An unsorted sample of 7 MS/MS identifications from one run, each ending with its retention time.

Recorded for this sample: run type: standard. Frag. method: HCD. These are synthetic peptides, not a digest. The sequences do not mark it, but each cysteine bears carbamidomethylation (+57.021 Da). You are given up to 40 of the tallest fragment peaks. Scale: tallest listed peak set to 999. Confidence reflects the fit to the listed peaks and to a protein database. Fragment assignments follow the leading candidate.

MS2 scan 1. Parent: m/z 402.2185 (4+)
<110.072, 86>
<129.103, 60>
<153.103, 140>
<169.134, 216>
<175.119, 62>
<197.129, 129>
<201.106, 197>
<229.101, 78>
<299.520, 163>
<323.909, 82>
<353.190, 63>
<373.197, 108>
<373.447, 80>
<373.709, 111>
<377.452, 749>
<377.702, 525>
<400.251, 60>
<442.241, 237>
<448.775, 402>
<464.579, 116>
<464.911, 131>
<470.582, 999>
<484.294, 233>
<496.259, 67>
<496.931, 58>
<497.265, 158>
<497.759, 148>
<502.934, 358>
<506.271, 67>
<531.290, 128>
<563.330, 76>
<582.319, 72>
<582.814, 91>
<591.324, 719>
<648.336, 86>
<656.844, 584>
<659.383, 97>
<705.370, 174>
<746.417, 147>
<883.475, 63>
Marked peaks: y12^3+ 470.58, y13^4+ 377.45, y10^2+ 591.32, y11^2+ 656.84, y13^4+ isotope 377.70, y13^3+ 502.93, y7^2+ 442.24, a2 169.13, int PM-28 201.11, y12^2+ 705.37, y8-18^2+ 497.27, y8-17^2+ 497.76, y6 746.42, b2 197.13, y4 531.29, y6^2+ 373.71, y5 659.38, y10-17^2+ 582.81, y11-17^2+ 648.34, immonium H 110.07, int PM 229.10, y10-18^2+ 582.32, y8^2+ 506.27, int PPMGI 496.26, y12^4+ 353.19, y7 883.48, y1 175.12
Peptide call: VPPMGIQHSKELNR - 99%
Recorded at 20.5 min

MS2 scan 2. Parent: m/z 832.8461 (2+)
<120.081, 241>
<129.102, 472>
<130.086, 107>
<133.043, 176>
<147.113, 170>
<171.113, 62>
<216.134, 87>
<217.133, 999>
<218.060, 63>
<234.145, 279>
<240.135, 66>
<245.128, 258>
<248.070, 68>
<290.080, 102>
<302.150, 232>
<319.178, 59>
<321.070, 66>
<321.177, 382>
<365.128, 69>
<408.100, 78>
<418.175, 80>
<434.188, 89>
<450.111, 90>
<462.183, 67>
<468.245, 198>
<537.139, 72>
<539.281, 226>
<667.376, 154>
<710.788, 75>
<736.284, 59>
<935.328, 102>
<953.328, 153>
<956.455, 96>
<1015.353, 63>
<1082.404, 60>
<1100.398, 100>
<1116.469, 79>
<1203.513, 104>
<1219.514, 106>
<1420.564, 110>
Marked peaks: a2 217.13, y1-18 129.10, y3 321.18, y2 234.15, b2 245.13, immonium F 120.08, b3 302.15, y5 539.28, y4 468.25, immonium C(cam) 133.04, y1 147.11, y6 667.38, y12 1420.56, y1-17 130.09, y10 1203.51, int CE 290.08, y8 956.46, int CCE 450.11, a4 434.19, y2-18 216.13, int CEK 418.18, int CSC 408.10, y12^2+ 710.79, int SCCE 537.14, int FGC 365.13, int CS 248.07, b4 462.18, int CC 321.07, int GC 218.06
Peptide call: PFGCSCCEKAFSSK - 99%
Recorded at 22.9 min

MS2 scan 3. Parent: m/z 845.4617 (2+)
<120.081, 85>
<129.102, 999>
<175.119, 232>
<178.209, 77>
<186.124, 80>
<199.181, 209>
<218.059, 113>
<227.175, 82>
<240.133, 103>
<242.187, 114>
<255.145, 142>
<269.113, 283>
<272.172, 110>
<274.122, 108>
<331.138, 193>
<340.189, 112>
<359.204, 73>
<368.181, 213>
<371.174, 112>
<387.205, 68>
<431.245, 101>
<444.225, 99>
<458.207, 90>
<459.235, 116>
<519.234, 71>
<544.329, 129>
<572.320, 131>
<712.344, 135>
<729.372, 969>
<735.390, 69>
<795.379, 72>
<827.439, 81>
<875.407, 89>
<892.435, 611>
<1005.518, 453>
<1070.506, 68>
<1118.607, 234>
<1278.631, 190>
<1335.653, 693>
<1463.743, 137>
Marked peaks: y6 729.37, y11 1335.65, y7 892.44, y8 1005.52, y9 1118.61, y1 175.12, a2 199.18, y10 1278.63, y2-17 255.15, y12 1463.74, y6-17 712.34, b5 572.32, a5 544.33, int LKGC 459.24, int LK 242.19, int GC 218.06, int PLC 371.17, y2 272.17, int CL 274.12, int GCLL 444.23, int PLCS 458.21, y7-17 875.41, b2 227.18, int KG 186.12, y3 359.20, y4 519.23, int CLL 387.21
Peptide call: ILKGCLLYPLCSPR - 99%
Recorded at 40.5 min

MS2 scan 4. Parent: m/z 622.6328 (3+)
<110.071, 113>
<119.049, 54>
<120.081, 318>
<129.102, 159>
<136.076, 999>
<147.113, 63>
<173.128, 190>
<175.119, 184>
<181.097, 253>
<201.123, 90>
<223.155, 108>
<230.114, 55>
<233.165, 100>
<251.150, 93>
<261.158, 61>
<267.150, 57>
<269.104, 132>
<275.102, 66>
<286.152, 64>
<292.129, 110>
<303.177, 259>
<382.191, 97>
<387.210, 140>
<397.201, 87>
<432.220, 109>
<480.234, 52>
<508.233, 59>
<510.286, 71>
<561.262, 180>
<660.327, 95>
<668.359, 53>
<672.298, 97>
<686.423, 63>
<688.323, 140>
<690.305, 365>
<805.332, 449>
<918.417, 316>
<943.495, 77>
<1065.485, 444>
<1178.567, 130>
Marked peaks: immonium Y 136.08, y6 805.33, y8 1065.49, y5 690.31, immonium F 120.08, y7 918.42, y2 303.18, y1 175.12, y4 561.26, b5 688.32, y9 1178.57, immonium H 110.07, b2 292.13, y3 432.22, int HI-28 223.16, int IF-28 233.17, int MHI 382.19, y5-18 672.30, a5 660.33, int HI 251.15, int KMH 397.20, int KMHI 510.29, b2-17 275.10, y2-17 286.15, int IF 261.16
Peptide call: YQKMHIFLDEEEQR - 99%
Recorded at 30.8 min

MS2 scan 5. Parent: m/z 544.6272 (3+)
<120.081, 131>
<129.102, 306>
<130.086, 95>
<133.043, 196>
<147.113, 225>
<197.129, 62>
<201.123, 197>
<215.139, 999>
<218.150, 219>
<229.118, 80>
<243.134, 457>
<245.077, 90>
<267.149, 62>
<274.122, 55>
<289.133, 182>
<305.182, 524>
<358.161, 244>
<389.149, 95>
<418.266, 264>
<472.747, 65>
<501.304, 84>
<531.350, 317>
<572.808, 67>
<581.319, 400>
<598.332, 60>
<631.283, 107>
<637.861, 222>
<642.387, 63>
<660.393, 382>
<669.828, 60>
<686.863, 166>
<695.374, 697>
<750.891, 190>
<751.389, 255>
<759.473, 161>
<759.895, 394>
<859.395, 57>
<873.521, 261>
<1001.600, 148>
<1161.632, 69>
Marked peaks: a2 215.14, y12^2+ 695.37, y3 305.18, b2 243.13, y10^2+ 581.32, y13^2+ 759.90, y6 660.39, y5 531.35, y1-18 129.10, y4 418.27, y13-17^2+ 751.39, b3 358.16, y1 147.11, y11^2+ 637.86, y2 218.15, y2-17 201.12, immonium C(cam) 133.04, y13-18^2+ 750.89, int CK 289.13, y12-17^2+ 686.86, y9 1001.60, y1-17 130.09, int DLC 389.15, int ED 245.08, y9^2+ 501.30, int DL 229.12, y10 1161.63, y10-17^2+ 572.81, y6-18 642.39, int LC 274.12
Peptide call: LEDLCKNVELLSAK - 99%
Recorded at 36.4 min

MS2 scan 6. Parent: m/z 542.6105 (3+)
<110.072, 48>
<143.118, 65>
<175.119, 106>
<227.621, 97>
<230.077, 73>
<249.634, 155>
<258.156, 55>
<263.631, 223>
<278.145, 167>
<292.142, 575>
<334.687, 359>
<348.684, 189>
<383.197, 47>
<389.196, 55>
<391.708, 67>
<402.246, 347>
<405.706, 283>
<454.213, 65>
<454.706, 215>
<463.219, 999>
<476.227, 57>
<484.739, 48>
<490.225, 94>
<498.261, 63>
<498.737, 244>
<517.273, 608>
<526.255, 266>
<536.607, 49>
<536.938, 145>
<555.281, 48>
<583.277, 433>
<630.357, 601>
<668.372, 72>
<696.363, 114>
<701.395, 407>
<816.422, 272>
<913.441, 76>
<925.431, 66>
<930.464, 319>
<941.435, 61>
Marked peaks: b8^2+ 463.22, y4 517.27, y5 630.36, b5^2+ 292.14, b5 583.28, y6 701.40, y3 402.25, y8 930.46, b7^2+ 405.71, y7 816.42, b4 526.26, b9^2+ 498.74, b4^2+ 263.63, b8-17^2+ 454.71, b6^2+ 348.68, p-17^3+ 536.94, b6 696.36, y1 175.12, b9-17^2+ 490.23, y8-17 913.44, int ND 230.08, b8 925.43, b8-18^2+ 454.21, a4 498.26, b3 389.20, b2 258.16, p-18^3+ 536.61, immonium H 110.07, b10^2+ 555.28
Peptide call: TRMHGLNDALDNLR - 99%
Recorded at 31.9 min

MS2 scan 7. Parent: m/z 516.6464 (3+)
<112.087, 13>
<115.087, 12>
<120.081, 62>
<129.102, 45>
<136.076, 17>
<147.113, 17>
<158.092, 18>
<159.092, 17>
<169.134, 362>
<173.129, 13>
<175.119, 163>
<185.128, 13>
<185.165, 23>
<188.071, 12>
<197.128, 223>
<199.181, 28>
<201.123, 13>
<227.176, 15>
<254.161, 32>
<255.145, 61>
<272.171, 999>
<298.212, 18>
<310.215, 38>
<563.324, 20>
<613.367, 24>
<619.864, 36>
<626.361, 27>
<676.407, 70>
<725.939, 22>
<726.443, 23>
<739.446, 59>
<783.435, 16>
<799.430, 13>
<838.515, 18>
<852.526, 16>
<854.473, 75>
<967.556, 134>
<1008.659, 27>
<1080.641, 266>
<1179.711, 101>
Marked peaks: y2 272.17, a2 169.13, b2 197.13, y1 175.12, y12^2+ 676.41, y2-17 255.15, b3 310.22, y11^2+ 619.86, y2-18 254.16, int II-28 199.18, y5 613.37, y13^2+ isotope 726.44, y13^2+ 725.94, y10^2+ 563.32, y1-17 158.09, int IIA 298.21, int II 227.18, immonium R-17 112.09, int IA 185.13, y7 799.43
Peptide call: PVIIAVRADLLDPR - 99%
Recorded at 45.7 min